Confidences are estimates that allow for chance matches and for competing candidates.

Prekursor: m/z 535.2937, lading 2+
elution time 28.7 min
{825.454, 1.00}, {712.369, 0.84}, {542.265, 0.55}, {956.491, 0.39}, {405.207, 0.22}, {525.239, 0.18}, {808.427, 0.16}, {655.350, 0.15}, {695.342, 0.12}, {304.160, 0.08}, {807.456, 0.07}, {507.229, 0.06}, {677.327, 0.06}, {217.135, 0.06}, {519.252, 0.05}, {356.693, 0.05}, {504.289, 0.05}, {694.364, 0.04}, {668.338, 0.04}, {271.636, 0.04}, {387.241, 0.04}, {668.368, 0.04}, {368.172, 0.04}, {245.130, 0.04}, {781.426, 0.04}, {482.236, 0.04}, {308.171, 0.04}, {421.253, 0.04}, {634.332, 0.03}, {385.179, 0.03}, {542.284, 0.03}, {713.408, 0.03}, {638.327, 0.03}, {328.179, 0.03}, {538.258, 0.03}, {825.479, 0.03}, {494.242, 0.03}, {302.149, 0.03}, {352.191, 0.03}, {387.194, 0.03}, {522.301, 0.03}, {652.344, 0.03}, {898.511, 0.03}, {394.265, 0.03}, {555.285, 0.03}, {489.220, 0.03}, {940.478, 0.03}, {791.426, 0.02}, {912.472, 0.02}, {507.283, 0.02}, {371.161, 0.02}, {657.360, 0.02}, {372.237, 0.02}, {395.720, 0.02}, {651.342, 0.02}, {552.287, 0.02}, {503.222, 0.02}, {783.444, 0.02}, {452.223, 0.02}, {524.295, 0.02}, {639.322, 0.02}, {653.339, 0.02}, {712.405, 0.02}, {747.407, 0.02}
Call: IMLGIHTER
Assignment confidence: 0.99
Modified residues: none; Elemental formula: C46H80N14O13S; Monoisotopic mass: 1068.5750 Da; Share of listed intensity explained: 75%; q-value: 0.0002; Protein match: Plasminogen (LOC113120498, A0A6P6RM09); Order not fixed by the main ion series: E8-R9
Peak labels:
{825.454, 1.00} <y7>, {712.369, 0.84} <y6>, {542.265, 0.55} <y4>, {956.491, 0.39} <y8>, {405.207, 0.22} <y3>, {525.239, 0.18} <y4-NH3>, {808.427, 0.16} <y7-NH3>, {655.350, 0.15} <y5>, {695.342, 0.12} <y6-NH3>, {304.160, 0.08} <y2>, {807.456, 0.07} <?>, {507.229, 0.06} <?>, {677.327, 0.06} <?>, {217.135, 0.06} <a2>, {519.252, 0.05} <?>, {356.693, 0.05} <?>, {504.289, 0.05} <?>, {694.364, 0.04} <y6-H2O>, {668.338, 0.04} <?>, {271.636, 0.04} <y4^2>, {387.241, 0.04} <?>, {668.368, 0.04} <?>, {368.172, 0.04} <?>, {245.130, 0.04} <b2>, {781.426, 0.04} <?>, {482.236, 0.04} <?>, {308.171, 0.04} <int(GIH)>, {421.253, 0.04} <int(LGIH)>, {634.332, 0.03} <?>, {385.179, 0.03} <?>, {542.284, 0.03} <?>, {713.408, 0.03} <?>, {638.327, 0.03} <y5-NH3>, {328.179, 0.03} <y5^2>, {538.258, 0.03} <?>, {825.479, 0.03} <?>, {494.242, 0.03} <?>, {302.149, 0.03} <int(MLG)>, {352.191, 0.03} <?>, {387.194, 0.03} <y3-H2O>, {522.301, 0.03} <?>, {652.344, 0.03} <?>, {898.511, 0.03} <?>, {394.265, 0.03} <?>, {555.285, 0.03} <?>, {489.220, 0.03} <?>, {940.478, 0.03} <?>, {791.426, 0.02} <?>, {912.472, 0.02} <?>, {507.283, 0.02} <?>, {371.161, 0.02} <?>, {657.360, 0.02} <?>, {372.237, 0.02} <?>, {395.720, 0.02} <?>, {651.342, 0.02} <?>, {552.287, 0.02} <?>, {503.222, 0.02} <?>, {783.444, 0.02} <?>, {452.223, 0.02} <?>, {524.295, 0.02} <?>, {639.322, 0.02} <?>, {653.339, 0.02} <?>, {712.405, 0.02} <?>, {747.407, 0.02} <?>

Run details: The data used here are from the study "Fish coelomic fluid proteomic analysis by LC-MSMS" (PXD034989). Proteins were cut into peptides with trypsin. The instrument was timsTOF Pro.